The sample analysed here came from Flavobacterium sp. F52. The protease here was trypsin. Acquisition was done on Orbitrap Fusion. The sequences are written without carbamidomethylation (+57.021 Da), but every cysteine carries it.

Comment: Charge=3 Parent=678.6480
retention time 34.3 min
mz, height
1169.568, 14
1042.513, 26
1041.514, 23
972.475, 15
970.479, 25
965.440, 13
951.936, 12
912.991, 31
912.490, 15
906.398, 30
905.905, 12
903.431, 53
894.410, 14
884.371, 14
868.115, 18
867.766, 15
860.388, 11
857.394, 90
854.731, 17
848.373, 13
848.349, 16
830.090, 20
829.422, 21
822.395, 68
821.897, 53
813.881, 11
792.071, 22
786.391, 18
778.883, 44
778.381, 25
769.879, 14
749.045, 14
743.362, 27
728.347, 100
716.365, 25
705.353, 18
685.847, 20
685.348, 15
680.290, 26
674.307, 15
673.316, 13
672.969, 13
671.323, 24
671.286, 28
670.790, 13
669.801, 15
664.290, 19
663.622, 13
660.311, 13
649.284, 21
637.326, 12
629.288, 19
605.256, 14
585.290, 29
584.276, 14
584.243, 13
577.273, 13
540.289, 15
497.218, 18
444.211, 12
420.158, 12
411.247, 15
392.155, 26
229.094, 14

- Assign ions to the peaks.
  y3+ +HVR = 411.247, y4+ +E = 540.289, y5+ +M = 671.323, y6+ +G = 728.347, y7+ +E = 857.394, y8+ +L = 970.479, y9+ +A = 1041.514, y10+ +Q = 1169.568, y10++ = 585.290, y12++ +SI = 685.348, y14++ +AD = 778.381, y15++ +S = 821.897, y16++ +Y = 903.431, b2+ +NN = 229.094, b3+ +Y = 392.155, y17-NH3++ = 951.936, b8-NH3+ = 848.349, p-NH3+++ = 672.969, internal-DSIQ = 444.211, internal-MEHV = 497.218, y12++ isotope = 685.847, y14++ isotope = 778.883, y15++ isotope = 822.395, y9+ isotope = 1042.513

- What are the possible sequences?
  NNYSADSIQALEGMEHVR - 0.99

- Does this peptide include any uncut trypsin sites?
  None were missed.

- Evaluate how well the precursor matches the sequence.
  The theoretical value, m/z 678.6497, yields a relative error of -2.5 ppm.

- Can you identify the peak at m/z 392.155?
  The peak at m/z 392.155 is the ion b3+, which here means the first 3 residues (NNY), charge 1+.

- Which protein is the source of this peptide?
  DNA gyrase subunit B (gyrB, A0A246GA29, Flavobacterium columnare), residues 8 to 25; the same sequence is also encoded elsewhere (other genes: 1).